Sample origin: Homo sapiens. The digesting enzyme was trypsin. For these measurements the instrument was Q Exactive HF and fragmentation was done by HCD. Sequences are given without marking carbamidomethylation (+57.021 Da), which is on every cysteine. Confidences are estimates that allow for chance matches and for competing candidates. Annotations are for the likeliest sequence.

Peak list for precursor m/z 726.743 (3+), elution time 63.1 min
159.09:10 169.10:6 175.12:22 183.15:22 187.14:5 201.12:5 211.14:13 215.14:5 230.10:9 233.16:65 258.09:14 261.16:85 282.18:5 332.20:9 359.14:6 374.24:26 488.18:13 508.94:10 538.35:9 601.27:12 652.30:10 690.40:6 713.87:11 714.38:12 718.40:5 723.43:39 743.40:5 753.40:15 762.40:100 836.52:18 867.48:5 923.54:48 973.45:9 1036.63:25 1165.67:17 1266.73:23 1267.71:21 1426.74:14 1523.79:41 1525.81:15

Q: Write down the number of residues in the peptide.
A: The peptide has 19 residues.

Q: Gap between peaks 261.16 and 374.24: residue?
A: The gap is 113.08, which matches leucine or isoleucine (L/I), residue mass 113.08.

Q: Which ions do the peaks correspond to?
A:
- 175.12: y(1)
- 538.35: y(4)
- 723.43: y(6)
- 836.52: y(7)
- 923.54: y(8)
- 1036.63: y(9)
- 1165.67: y(10)
- 1266.73: y(11)
- 1426.74: y(12)
- 713.87: y(12)^2+
- 1523.79: y(13)
- 762.40: y(13)^2+
- 867.48: y(15)^2+
- 261.16: b(2)
- 374.24: b(3)
- 753.40: y(13)-18^2+
- 233.16: a(2)
- 169.10: AP internal
- 183.15: PL-28 internal
- 201.12: LS internal
- 211.14: PL internal
- 230.10: PC-28 internal
- 258.09: PC internal
- 282.18: LAP internal
- 332.20: FLA internal
- 359.14: PCT internal
- 488.18: PCTE internal
- 601.27: PCTEL internal
- 714.38: y(12)^2+ isotope

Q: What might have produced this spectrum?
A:
- LFLAPLPCTELSLGQHLLR | 0.99

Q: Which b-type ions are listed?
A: b2 and b3.

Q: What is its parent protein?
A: Arf-GAP with GTPase, ANK repeat and PH domain-containing protein 11 (AGAP11, Q8TF27), residues 439 to 457; it is shared, with other genes numbering 2.

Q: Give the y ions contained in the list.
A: y1, y4, y6, y7, y8, y9, y10, y11, y12, y13 and y15.

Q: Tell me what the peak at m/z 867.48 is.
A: The annotation at m/z 867.48 is y(15)^2+, which stands for the last 15 residues (PLPCTELSLGQHLLR), charge 2+.